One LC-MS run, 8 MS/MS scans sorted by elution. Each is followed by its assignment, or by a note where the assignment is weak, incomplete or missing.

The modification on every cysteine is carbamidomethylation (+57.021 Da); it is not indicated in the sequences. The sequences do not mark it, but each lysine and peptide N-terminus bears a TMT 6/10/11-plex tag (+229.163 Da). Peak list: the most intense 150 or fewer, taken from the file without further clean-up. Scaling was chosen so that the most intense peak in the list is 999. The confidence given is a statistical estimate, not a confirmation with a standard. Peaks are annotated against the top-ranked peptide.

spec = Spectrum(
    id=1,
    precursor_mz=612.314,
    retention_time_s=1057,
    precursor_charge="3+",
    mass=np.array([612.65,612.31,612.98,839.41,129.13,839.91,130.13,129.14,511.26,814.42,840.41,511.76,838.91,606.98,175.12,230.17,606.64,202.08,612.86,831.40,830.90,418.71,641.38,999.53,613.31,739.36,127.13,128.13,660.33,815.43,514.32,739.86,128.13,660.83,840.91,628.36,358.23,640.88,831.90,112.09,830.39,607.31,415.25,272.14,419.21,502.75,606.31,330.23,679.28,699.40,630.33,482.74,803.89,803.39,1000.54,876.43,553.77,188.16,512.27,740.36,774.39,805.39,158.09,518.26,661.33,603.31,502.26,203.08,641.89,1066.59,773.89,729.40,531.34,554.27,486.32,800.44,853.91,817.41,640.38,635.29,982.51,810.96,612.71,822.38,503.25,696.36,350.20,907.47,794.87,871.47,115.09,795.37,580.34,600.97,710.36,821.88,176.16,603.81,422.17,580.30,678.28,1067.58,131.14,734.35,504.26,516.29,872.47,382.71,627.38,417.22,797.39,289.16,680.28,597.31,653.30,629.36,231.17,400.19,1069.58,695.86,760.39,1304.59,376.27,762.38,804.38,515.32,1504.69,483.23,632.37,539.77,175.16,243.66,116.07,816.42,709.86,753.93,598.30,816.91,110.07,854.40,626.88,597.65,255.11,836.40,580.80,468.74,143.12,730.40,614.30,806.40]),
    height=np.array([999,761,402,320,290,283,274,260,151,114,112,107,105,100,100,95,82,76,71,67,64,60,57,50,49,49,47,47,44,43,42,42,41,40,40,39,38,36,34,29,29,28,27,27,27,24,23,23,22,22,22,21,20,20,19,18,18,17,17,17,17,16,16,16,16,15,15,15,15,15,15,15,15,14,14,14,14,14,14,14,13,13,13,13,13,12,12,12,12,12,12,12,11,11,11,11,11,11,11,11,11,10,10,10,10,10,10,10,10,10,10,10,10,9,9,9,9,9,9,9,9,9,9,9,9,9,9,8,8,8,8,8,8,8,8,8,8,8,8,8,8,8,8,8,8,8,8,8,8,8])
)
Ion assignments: p+++ isotope = 612.65, p+++ = 612.31, p+++ 2nd isotope = 612.98, reporter = 129.13, reporter = 130.13, reporter = 129.14, p-NH3+++ isotope = 606.98, y1+ = 175.12, whole tag = 230.17, p-NH3+++ = 606.64, y9+ = 999.53, y14++ = 739.36, reporter = 127.13, reporter = 128.13, b3+ = 514.32, y14++ isotope = 739.86, reporter = 128.13, b4+ = 628.36, b1+ = 358.23, imm(R-NH3) = 112.09, p-NH3+++ 2nd isotope = 607.31, b2+ = 415.25, y2-NH3+ = 272.14, p-H2O+++ = 606.31, a1+ = 330.23, b5+ = 699.40, y5+ = 630.33, y9+ isotope = 1000.54, y14++ 2nd isotope = 740.36, y1-NH3+ = 158.09, y6+ = 729.40, a3+ = 486.32, y7+ = 800.44, y9-NH3+ = 982.51, y8+ = 871.47, reporter = 131.14, y4+ = 516.29, y8+ isotope = 872.47, y3+ = 417.22, y2+ = 289.16, b4+ isotope = 629.36, whole tag isotope = 231.17, y3-NH3+ = 400.19, y12-NH3+ = 1304.59, b3+ isotope = 515.32, b6+ = 836.40, y6+ isotope = 730.40
Putative peptide: QGVNADQAAVNVQNR plus a sodium ion in place of a proton (+21.982 Da), site not determined (prob. 0.90)
Precursor neutral mass: 1833.920 Da

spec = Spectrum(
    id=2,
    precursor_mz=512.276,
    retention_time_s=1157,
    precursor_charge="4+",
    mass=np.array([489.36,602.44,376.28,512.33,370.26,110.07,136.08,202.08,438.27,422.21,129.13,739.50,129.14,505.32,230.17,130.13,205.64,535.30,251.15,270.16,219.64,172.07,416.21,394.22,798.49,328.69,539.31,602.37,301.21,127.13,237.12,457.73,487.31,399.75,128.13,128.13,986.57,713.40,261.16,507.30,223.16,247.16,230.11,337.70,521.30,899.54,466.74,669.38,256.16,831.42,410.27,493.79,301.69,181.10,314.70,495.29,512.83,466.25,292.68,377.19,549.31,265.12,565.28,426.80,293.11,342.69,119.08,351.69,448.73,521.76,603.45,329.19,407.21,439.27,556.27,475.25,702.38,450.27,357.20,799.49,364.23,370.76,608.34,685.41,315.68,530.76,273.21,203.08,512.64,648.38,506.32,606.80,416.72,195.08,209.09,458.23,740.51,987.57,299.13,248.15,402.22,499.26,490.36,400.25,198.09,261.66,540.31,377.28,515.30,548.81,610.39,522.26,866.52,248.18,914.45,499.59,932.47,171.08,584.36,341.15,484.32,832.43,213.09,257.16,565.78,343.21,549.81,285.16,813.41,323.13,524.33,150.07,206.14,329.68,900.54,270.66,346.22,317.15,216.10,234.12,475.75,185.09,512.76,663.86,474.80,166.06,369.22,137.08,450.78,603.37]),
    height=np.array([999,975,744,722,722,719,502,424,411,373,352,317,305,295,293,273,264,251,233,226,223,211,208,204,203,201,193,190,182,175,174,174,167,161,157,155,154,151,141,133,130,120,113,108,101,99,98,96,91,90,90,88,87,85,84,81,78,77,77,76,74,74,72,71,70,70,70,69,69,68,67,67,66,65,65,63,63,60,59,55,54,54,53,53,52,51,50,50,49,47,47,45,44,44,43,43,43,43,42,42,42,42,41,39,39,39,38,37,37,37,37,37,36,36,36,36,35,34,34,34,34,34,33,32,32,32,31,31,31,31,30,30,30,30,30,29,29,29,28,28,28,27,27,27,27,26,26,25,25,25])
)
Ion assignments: y1+ = 376.28, imm(H) = 110.07, imm(Y) = 136.08, b2+ = 438.27, reporter = 129.13, reporter = 129.14, y2+ = 505.32, whole tag = 230.17, reporter = 130.13, b3++ = 270.16, b2++ = 219.64, b5++ = 416.21, y5+ = 798.49, b3+ = 539.31, y3+ = 602.37, b1+ = 301.21, reporter = 127.13, int(TY-CO) = 237.12, b6-H2O++ = 457.73, y2-H2O+ = 487.31, y5++ = 399.75, reporter = 128.13, reporter = 128.13, y7+ = 986.57, b3-H2O++ = 261.16, int(TQ) = 230.11, b3-H2O+ = 521.30, y6+ = 899.54, b6++ = 466.74, b5+ = 831.42, a2+ = 410.27, y7++ = 493.79, y3++ = 301.69, int(T(-h2o)P) = 181.10, y3-H2O++ = 292.68, y8-NH3++ = 549.31, int(TY) = 265.12, b8-H2O++ = 565.28, int(YE) = 293.11, b4-H2O++ = 342.69, b4++ = 351.69, b7-H2O++ = 521.76, b5-H2O++ = 407.21, b2+ isotope = 439.27, b4+ = 702.38, y6++ = 450.27, y5+ isotope = 799.49, y9++ = 608.34, y4+ = 685.41, b7++ = 530.76, a1+ = 273.21, y2+ isotope = 506.32, b5++ isotope = 416.72, b6-H2O++ isotope = 458.23, y7+ isotope = 987.57, int(TQS-H2O) = 299.13, y5++ isotope = 400.25, int(QS-H2O) = 198.09, b3-H2O++ isotope = 261.66, b3+ isotope = 540.31, y1+ isotope = 377.28, y8-H2O++ = 548.81, b7-H2O++ isotope = 522.26, b6-H2O+ = 914.45, b6+ = 932.47, y3-H2O+ = 584.36, b5+ isotope = 832.43, b8-H2O++ isotope = 565.78, y4++ = 343.21, y8-NH3++ isotope = 549.81, b5-H2O+ = 813.41, y6+ isotope = 900.54, b3++ isotope = 270.66, int(TQS) = 317.15, int(QS) = 216.10, y10-H2O++ = 663.86, imm(Y) isotope = 137.08, y6++ isotope = 450.78, y3+ isotope = 603.37
Putative peptide: AHTYETQSTIT(-h2o)PEK (prob. 0.90)
PTMs: dehydration on T11
Monoisotopic mass: 2045.0835 Da
Precursor neutral mass: 2045.075 Da

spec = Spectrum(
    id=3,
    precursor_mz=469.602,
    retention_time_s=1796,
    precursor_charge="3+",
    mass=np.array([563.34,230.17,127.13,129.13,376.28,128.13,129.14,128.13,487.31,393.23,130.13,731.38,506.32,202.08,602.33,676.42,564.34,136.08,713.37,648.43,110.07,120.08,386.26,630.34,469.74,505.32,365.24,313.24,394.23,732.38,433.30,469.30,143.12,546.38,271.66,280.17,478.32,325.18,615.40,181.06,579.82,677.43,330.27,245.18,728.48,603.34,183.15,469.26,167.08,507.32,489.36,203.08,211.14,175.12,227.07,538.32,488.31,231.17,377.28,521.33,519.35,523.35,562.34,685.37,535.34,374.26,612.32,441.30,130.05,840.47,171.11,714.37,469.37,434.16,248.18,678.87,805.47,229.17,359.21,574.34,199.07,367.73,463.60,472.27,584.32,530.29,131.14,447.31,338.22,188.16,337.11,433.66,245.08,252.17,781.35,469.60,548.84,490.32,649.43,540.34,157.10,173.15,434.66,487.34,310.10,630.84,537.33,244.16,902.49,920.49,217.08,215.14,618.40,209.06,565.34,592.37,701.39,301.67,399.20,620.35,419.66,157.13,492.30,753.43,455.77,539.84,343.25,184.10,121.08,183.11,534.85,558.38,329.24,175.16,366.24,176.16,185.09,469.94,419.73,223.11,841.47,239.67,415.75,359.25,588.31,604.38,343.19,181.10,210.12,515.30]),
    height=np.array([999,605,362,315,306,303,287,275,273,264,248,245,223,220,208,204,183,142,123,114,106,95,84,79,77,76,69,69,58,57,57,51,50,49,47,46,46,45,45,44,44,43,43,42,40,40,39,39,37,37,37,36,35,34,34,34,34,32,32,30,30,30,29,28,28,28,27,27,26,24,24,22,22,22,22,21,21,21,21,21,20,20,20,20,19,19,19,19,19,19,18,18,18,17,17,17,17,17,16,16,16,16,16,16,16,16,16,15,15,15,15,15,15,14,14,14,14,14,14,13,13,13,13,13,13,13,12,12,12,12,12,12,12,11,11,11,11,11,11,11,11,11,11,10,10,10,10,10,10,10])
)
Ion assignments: b3+ = 563.34, whole tag = 230.17, reporter = 127.13, reporter = 129.13, y1+ = 376.28, reporter = 128.13, reporter = 129.14, reporter = 128.13, y2-H2O+ = 487.31, b1+ = 393.23, reporter = 130.13, y4+ = 731.38, b2+ = 506.32, y3+ = 602.33, b4+ = 676.42, b3+ isotope = 564.34, imm(Y) = 136.08, y4-H2O+ = 713.37, a4+ = 648.43, y2+ = 505.32, a1+ = 365.24, b1+ isotope = 394.23, y4+ isotope = 732.38, int(LG-CO) = 143.12, a2+ = 478.32, b4+ isotope = 677.43, y3+ isotope = 603.34, b2+ isotope = 507.32, int(ED(-h2o)) = 227.07, y2-H2O+ isotope = 488.31, whole tag isotope = 231.17, y1+ isotope = 377.28, a3+ = 535.34, int(LG) = 171.11, y4-H2O+ isotope = 714.37, b5+ = 805.47, int(ED(-h2o)-CO) = 199.07, p-H2O+++ = 463.60, y3-H2O+ = 584.32, reporter = 131.14, p+++ = 469.60, a4+ isotope = 649.43, y2-H2O++ = 244.16, b6+ = 902.49, int(ED(-h2o)-H2O) = 209.06, b3+ 2nd isotope = 565.34, y3++ = 301.67, a1+ isotope = 366.24, p+++ isotope = 469.94, y1-NH3+ = 359.25
Putative peptide: YLGLED(-h2o)EK (prob. 0.50) or YLGLEDE(-h2o)K (prob. 0.40)
Precursor neutral mass: 1405.784 Da

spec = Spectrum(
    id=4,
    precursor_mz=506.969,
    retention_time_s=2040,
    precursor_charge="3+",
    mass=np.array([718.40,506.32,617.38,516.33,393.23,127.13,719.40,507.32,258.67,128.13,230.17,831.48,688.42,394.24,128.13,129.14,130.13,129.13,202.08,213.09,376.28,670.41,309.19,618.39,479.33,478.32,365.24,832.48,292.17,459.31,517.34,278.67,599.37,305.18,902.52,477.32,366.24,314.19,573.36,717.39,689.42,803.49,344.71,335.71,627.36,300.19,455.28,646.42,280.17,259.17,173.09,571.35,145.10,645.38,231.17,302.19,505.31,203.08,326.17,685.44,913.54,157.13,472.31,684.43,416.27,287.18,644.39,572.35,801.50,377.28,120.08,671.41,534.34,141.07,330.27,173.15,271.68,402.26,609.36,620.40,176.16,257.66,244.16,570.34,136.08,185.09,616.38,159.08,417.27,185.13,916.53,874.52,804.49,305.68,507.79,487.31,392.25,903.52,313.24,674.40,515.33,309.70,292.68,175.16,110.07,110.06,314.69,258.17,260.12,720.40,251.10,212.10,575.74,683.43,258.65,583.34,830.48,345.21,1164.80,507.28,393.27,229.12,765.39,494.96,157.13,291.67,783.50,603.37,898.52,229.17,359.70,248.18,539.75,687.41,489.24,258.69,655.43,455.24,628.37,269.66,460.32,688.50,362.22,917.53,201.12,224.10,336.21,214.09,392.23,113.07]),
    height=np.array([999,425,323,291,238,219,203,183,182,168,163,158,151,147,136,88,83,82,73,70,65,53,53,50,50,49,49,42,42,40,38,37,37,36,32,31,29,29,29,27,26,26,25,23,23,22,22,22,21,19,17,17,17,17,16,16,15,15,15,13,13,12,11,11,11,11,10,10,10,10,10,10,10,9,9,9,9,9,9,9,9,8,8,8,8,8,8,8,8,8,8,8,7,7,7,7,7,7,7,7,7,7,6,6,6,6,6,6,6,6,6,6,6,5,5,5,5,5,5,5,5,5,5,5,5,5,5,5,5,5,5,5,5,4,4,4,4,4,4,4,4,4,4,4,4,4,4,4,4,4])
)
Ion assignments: b4+ = 718.40, y4+ = 617.38, y3+ = 516.33, b1+ = 393.23, reporter = 127.13, b4+ isotope = 719.40, y3++ = 258.67, reporter = 128.13, whole tag = 230.17, b5+ = 831.48, y5+ = 688.42, reporter = 128.13, reporter = 129.14, reporter = 130.13, reporter = 129.13, int(PD) = 213.09, y1+ = 376.28, y5-H2O+ = 670.41, y4++ = 309.19, y4+ isotope = 618.39, a2+ = 478.32, a1+ = 365.24, b5+ isotope = 832.48, y2+ = 459.31, y3+ isotope = 517.34, y4-H2O+ = 599.37, b6+ = 902.52, y5+ isotope = 689.42, a5+ = 803.49, y5++ = 344.71, y5-H2O++ = 335.71, y4-H2O++ = 300.19, y3++ isotope = 259.17, int(AT) = 173.09, int(AT-CO) = 145.10, whole tag isotope = 231.17, int(LPD) = 326.17, int(LA-CO) = 157.13, y6+ = 801.50, y1+ isotope = 377.28, y5-H2O+ isotope = 671.41, int(GT(-h2o)) = 141.07, imm(Y) = 136.08, int(PD-CO) = 185.09, int(TG) = 159.08, int(LA) = 185.13, y7+ = 916.53, a6+ = 874.52, a5+ isotope = 804.49, y6-H2O++ = 392.25, b6+ isotope = 903.52, y4++ isotope = 309.70, b4+ 2nd isotope = 720.40, y5++ isotope = 345.21, int(DL) = 229.12, y6-H2O+ = 783.50, b3+ = 603.37, y7-H2O+ = 898.52, y2+ isotope = 460.32, y7+ isotope = 917.53, int(DL-CO) = 201.12, y5-H2O++ isotope = 336.21, int(PD) isotope = 214.09, int(GT(-h2o)-CO) = 113.07
Putative peptide: YLPDLATGT(-h2o)K (prob. 0.80) or YLPDLAT(-h2o)GTK (prob. 0.05)
Precursor neutral mass: 1517.885 Da

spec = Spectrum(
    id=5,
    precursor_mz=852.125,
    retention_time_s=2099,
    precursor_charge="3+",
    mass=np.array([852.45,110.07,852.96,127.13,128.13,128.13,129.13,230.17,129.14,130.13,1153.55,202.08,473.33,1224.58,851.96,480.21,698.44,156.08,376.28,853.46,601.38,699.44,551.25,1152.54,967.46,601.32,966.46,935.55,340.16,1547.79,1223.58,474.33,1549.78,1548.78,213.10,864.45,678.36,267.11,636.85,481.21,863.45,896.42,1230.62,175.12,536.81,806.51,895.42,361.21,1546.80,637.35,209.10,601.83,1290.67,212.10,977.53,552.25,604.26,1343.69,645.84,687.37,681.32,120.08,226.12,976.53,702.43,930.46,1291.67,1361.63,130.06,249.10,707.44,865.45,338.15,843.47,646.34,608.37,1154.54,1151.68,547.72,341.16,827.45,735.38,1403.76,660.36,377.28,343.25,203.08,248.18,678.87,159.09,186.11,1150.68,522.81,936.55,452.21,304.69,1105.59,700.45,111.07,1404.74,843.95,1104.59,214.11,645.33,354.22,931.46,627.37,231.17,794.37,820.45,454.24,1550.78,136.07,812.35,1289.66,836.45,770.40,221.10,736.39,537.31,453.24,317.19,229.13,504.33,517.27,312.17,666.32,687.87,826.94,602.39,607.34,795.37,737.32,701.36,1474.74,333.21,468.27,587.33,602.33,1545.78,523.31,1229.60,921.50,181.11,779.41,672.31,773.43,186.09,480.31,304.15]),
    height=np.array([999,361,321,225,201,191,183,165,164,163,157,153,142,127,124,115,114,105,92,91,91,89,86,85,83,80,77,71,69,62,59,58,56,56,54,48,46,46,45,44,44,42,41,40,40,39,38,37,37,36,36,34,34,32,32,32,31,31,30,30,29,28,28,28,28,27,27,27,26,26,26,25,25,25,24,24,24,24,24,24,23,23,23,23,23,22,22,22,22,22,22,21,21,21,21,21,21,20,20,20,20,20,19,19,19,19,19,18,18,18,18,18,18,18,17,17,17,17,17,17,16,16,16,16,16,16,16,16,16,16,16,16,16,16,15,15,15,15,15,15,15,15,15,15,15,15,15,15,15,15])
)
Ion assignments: imm(H) = 110.07, reporter = 127.13, reporter = 128.13, reporter = 128.13, reporter = 129.13, whole tag = 230.17, reporter = 129.14, reporter = 130.13, y1+ = 156.08, b8++ = 601.32, b6+ = 935.55, y2+ = 213.10, b10-H2O++ = 678.36, b9++ = 636.85, b7++ = 536.81, b5+ = 806.51, b9++ isotope = 637.35, b8++ isotope = 601.83, b10++ = 687.37, b4+ = 707.44, int(HEA) = 338.15, b3+ = 608.37, b13-NH3++ = 827.45, b1+ = 343.25, b10-H2O++ isotope = 678.87, b6+ isotope = 936.55, b3++ = 304.69, imm(H) isotope = 111.07, b4++ = 354.22, whole tag isotope = 231.17, y5+ = 454.24, b12-H2O++ = 770.40, b7++ isotope = 537.31, y3+ = 312.17, b13-H2O++ = 826.94, b6++ = 468.27, b8++ 2nd isotope = 602.33, b12++ = 779.41, b2+ = 480.31
Putative peptide: LHQVVEHEATPSILGM(ox)IAAVGH (prob. 0.98)
PTMs: oxidation on M16
Monoisotopic mass: 2553.3576 Da
From protein: Large ribosomal subunit protein uL30 (rpmD, A0A1Z3W866)
Precursor neutral mass: 2553.353 Da
Peptide ends: one end was not made by the enzyme

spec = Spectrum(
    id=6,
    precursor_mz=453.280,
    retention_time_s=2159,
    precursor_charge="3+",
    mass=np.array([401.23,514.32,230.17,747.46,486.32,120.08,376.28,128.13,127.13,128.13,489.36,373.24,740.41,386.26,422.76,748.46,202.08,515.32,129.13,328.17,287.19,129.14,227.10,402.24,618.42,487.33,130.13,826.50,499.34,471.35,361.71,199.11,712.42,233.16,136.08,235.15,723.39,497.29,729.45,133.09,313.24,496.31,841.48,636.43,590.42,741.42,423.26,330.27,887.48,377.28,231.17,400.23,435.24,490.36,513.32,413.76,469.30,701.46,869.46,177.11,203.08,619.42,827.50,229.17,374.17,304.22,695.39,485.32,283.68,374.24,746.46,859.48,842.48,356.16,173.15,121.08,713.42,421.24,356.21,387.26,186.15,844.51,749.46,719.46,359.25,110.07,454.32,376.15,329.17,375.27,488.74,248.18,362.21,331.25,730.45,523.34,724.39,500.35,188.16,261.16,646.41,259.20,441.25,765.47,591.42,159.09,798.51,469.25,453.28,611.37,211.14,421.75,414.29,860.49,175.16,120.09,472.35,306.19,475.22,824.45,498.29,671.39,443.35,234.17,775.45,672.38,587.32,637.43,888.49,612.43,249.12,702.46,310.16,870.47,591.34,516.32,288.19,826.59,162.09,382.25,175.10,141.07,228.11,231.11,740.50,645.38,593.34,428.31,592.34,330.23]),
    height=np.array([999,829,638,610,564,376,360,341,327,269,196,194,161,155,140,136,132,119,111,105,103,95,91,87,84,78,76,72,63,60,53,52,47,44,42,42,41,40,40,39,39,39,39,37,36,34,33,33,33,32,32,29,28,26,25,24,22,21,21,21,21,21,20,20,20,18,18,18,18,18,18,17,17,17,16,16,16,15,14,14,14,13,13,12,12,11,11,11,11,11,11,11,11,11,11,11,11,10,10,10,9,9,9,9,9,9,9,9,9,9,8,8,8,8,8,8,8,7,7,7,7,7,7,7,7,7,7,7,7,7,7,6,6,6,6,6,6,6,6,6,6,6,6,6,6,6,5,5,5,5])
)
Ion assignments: nothing assigned
Putative peptide: unknown
Precursor neutral mass: 1356.818 Da

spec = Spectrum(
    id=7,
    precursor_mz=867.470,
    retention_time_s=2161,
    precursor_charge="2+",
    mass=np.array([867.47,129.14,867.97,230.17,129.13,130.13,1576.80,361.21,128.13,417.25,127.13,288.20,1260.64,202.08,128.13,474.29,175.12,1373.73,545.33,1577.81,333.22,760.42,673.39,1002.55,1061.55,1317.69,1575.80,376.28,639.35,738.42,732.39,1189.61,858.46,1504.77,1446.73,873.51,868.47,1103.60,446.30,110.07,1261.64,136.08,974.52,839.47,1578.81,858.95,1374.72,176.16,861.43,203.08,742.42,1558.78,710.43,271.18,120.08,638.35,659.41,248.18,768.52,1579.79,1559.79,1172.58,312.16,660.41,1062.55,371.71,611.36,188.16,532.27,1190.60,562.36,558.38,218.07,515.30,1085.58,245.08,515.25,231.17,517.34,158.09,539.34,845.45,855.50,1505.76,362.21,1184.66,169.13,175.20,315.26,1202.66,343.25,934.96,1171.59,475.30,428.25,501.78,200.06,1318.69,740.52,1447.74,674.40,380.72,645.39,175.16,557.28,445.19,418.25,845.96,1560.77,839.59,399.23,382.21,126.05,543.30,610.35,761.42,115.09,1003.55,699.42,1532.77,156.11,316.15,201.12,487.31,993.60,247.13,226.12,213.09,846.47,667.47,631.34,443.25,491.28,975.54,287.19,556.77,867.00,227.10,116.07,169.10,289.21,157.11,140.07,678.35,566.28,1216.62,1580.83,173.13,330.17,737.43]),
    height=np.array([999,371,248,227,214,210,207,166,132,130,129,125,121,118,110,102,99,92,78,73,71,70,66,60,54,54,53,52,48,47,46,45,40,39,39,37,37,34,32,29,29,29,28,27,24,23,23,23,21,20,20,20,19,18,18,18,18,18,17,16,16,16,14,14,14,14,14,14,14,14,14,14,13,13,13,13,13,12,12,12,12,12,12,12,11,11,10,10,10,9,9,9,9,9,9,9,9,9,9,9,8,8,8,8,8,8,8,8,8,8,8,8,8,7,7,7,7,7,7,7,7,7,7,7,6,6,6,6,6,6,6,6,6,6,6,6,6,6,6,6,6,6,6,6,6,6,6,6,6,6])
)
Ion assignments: p++ = 867.47, reporter = 129.14, p++ isotope = 867.97, whole tag = 230.17, reporter = 129.13, reporter = 130.13, b1+ = 361.21, reporter = 128.13, y3+ = 417.25, reporter = 127.13, y2+ = 288.20, y11+ = 1260.64, reporter = 128.13, b2+ = 474.29, y1+ = 175.12, y12+ = 1373.73, b3+ = 545.33, a1+ = 333.22, b5+ = 760.42, b4+ = 673.39, b7+ = 1002.55, y9+ = 1061.55, b10+ = 1317.69, y6+ = 732.39, y10+ = 1189.61, p-H2O++ = 858.46, b11+ = 1446.73, b6+ = 873.51, p++ 2nd isotope = 868.47, b8+ = 1103.60, a2+ = 446.30, y11+ isotope = 1261.64, y8+ = 974.52, p-NH3++ = 858.95, y12+ isotope = 1374.72, y7+ = 861.43, b5-H2O+ = 742.42, y2-NH3+ = 271.18, y10-NH3+ = 1172.58, int(SIE-H2O) = 312.16, y9+ isotope = 1062.55, y4+ = 532.27, y10+ isotope = 1190.60, b8-H2O+ = 1085.58, int(DE) = 245.08, y4-NH3+ = 515.25, whole tag isotope = 231.17, a3+ = 517.34, y1-NH3+ = 158.09, b6-H2O+ = 855.50, b1+ isotope = 362.21, b9-H2O+ = 1184.66, b9+ = 1202.66, y10-H2O+ = 1171.59, b2+ isotope = 475.30, b10+ isotope = 1318.69, b11+ isotope = 1447.74, b4+ isotope = 674.40, a4+ = 645.39, int(ETVD) = 445.19, y3+ isotope = 418.25, y3-H2O+ = 399.23, b5+ isotope = 761.42, b7+ isotope = 1003.55, int(TVD) = 316.15, int(SI) = 201.12, y5+ = 631.34, int(IETV) = 443.25, y2+ isotope = 289.21, y1-H2O+ = 157.11, int(SI-CO) = 173.13, int(SIE) = 330.17
Putative peptide: MIAQSIETVDEIR (prob. 0.99)
PTMs: only the fixed ones
Monoisotopic mass: 1732.9232 Da
Precursor neutral mass: 1732.925 Da
Peptide ends: one end was not made by the enzyme

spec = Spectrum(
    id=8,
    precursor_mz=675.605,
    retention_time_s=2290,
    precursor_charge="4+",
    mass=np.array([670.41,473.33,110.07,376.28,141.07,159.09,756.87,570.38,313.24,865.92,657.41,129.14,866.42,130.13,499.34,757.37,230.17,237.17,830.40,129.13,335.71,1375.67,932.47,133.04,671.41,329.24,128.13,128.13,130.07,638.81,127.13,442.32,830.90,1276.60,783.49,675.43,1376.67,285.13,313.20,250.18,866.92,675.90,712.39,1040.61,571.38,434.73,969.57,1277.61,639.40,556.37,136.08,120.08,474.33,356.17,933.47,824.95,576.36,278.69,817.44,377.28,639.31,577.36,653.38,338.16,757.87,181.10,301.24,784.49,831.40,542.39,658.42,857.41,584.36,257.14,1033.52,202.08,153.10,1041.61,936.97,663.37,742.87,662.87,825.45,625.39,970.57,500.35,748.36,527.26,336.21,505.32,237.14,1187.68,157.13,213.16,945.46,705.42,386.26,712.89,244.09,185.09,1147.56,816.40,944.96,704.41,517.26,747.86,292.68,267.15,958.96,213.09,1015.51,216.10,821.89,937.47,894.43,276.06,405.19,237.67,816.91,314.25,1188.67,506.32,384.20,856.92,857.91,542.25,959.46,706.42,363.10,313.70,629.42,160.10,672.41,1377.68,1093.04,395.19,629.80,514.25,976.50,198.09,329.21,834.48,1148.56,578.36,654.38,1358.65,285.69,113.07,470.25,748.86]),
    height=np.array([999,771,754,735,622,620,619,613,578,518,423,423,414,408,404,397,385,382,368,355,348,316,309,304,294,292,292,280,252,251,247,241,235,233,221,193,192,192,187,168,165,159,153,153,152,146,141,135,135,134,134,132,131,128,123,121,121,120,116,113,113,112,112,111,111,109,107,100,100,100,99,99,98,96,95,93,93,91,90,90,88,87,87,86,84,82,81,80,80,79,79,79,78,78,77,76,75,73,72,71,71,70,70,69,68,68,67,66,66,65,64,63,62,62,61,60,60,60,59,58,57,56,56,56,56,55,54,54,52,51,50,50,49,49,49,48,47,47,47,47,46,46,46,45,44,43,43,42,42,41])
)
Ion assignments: y4+ = 670.41, y2+ = 473.33, imm(H) = 110.07, y1+ = 376.28, imm(W) = 159.09, b12++ = 756.87, b4+ = 570.38, b14++ = 865.92, b5+ = 657.41, reporter = 129.14, b14++ isotope = 866.42, reporter = 130.13, b3+ = 499.34, b12++ isotope = 757.37, whole tag = 230.17, y2++ = 237.17, b13++ = 830.40, reporter = 129.13, y4++ = 335.71, b11+ = 1375.67, b7+ = 932.47, imm(C(cam)) = 133.04, y4+ isotope = 671.41, b1+ = 329.24, reporter = 128.13, reporter = 128.13, reporter = 127.13, b2+ = 442.32, b13++ isotope = 830.90, b10+ = 1276.60, y5+ = 783.49, b11+ isotope = 1376.67, int(HF) = 285.13, b14++ 2nd isotope = 866.92, y7+ = 1040.61, b4+ isotope = 571.38, y6+ = 969.57, b10+ isotope = 1277.61, b5-H2O+ = 639.40, y3+ = 556.37, imm(F) = 120.08, y2+ isotope = 474.33, int(HFA) = 356.17, b7+ isotope = 933.47, y12-H2O++ = 824.95, y3++ = 278.69, b6+ = 817.44, y1+ isotope = 377.28, y4-NH3+ = 653.38, b12++ 2nd isotope = 757.87, int(T(-h2o)P) = 181.10, a1+ = 301.24, y5+ isotope = 784.49, b13++ 2nd isotope = 831.40, a4+ = 542.39, b5+ isotope = 658.42, b14-NH3++ = 857.41, int(HF-CO) = 257.14, b8+ = 1033.52, int(T(-h2o)P-CO) = 153.10, y7+ isotope = 1041.61, y9++ isotope = 663.37, y9++ = 662.87, y12-H2O++ isotope = 825.45, y6+ isotope = 970.57, b3+ isotope = 500.35, b12-NH3++ = 748.36, y4++ isotope = 336.21, int(VH) = 237.14, y8+ = 1187.68, int(NE) = 244.09, b9+ = 1147.56, b12-H2O++ = 747.86, b15++ = 958.96, b16++ = 1015.51, int(TN) = 216.10, b13-NH3++ = 821.89, int(CD) = 276.06, int(FAW) = 405.19, y2++ isotope = 237.67, y8+ isotope = 1188.67, int(VHF) = 384.20, b14-H2O++ = 856.92, b14-NH3++ isotope = 857.91, int(HFAW) = 542.25, b15++ isotope = 959.46, int(SCD) = 363.10, a5+ = 629.42, imm(W) isotope = 160.10, y4+ 2nd isotope = 672.41, b11+ 2nd isotope = 1377.68, int(NT(-h2o)) = 198.09, b9+ isotope = 1148.56, b11-NH3+ = 1358.65, b12-NH3++ isotope = 748.86
Putative peptide: VIGASCDTNEVHFAWLNT(-h2o)PK (prob. 0.90)
PTMs: dehydration on T18
Monoisotopic mass: 2698.3943 Da
Precursor neutral mass: 2698.391 Da

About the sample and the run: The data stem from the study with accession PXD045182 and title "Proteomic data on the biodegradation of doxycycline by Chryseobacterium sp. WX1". In terms of species, the sample is from Chryseobacterium sp. P567. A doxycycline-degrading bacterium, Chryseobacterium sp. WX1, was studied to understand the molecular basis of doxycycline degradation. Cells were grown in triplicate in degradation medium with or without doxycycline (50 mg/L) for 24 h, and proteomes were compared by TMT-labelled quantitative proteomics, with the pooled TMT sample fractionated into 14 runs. Recorded for this sample: strain: WX1; material: cells; time: 24 h; medium: doxycycline degradation medium. Enzymatic digestion was performed using trypsin. Instrument = Orbitrap Exploris 480; fragmentation = HCD.